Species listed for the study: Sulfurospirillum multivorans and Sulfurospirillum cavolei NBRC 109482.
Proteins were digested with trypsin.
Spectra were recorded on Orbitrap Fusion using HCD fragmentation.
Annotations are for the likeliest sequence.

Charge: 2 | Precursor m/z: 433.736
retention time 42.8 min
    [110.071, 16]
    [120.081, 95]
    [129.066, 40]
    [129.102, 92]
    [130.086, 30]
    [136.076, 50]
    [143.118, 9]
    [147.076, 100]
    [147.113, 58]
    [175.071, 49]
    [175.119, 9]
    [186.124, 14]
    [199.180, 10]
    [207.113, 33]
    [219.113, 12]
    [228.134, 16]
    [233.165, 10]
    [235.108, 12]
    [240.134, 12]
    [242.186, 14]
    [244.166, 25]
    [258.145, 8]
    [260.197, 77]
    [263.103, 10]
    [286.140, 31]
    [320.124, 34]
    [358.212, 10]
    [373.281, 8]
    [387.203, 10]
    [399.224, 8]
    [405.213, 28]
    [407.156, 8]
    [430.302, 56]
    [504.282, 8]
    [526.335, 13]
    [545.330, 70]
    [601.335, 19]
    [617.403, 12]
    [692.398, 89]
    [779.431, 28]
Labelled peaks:
120.081  imm(F)
129.102  y1-18
130.086  y1-17
147.076  a2
147.113  y1
175.071  b2
207.113  internal SF-28
235.108  internal SF
242.186  y2-18
260.197  y2
263.103  internal FD
286.140  internal DGI
320.124  internal FDG
373.281  y3
399.224  internal DGIL
407.156  internal SFDG
430.302  y4
545.330  y5
692.398  y6
779.431  y7
Putative peptide: SSFDGILK
Confidence: 0.99
Alternatives: none close
Mods: none; Elemental formula: C39H63N9O13; Monoisotopic mass: 865.4545 Da; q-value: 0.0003; Protein match: Shikimate kinase (aroK, A0AA86AN34); Organism: Sulfurospirillum multivorans; Measured neutral mass: 865.457 Da; Residues whose order the peaks leave open: none